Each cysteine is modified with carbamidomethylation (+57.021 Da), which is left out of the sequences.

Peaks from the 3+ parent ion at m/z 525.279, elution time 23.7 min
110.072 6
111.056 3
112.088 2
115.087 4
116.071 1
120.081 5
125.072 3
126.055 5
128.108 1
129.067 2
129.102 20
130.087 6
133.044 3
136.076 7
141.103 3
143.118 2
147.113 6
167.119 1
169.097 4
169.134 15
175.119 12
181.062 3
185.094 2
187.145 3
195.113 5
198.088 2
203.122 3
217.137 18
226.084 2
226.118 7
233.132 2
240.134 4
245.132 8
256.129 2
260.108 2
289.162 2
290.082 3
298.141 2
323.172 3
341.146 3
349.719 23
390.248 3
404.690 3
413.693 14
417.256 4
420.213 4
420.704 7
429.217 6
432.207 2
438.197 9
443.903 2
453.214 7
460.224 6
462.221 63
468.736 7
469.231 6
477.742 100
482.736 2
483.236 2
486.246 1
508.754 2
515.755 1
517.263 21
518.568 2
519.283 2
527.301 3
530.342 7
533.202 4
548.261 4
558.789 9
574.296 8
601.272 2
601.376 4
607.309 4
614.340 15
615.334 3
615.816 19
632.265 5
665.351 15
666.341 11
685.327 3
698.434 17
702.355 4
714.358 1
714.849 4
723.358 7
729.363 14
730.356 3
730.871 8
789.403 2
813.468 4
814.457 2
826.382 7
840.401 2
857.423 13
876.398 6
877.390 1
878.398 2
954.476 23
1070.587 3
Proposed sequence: IMVCEKDPALKNR
Certainty: confident, 99%
Modifications: only the fixed ones
Monoisotopic mass: 1572.8116 Da
Bond coverage: 10 of 12
Residues whose order the peaks leave open: E5-D7
Fragment ions: 112.088 = imm R-NH3, 133.044 = imm C(cam), 175.119 = y1+, 217.137 = a2+, 245.132 = b2+, 289.162 = y2+, 349.719 = y6++, 417.256 = y3+, 443.903 = y11+++, 530.342 = y4+, 533.202 = internal CEKD, 601.376 = y5+, 607.309 = y10-NH3++, 615.816 = y10++, 665.351 = y11++, 698.434 = y6+, 730.871 = y12++, 876.398 = b7+, 1070.587 = y9+

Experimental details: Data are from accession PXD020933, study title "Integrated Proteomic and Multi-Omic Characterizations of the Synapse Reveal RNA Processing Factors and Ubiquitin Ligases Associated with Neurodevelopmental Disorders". Species listed for the study: Homo sapiens and Mus musculus. Conditions of this sample: strain: hiPSC-derived induced neurons; material: induced neurons; time: 3 weeks; extract: postsynaptic density fraction. Digestion of the proteins employed trypsin. Precursors were fragmented using HCD; instrument: Q Exactive.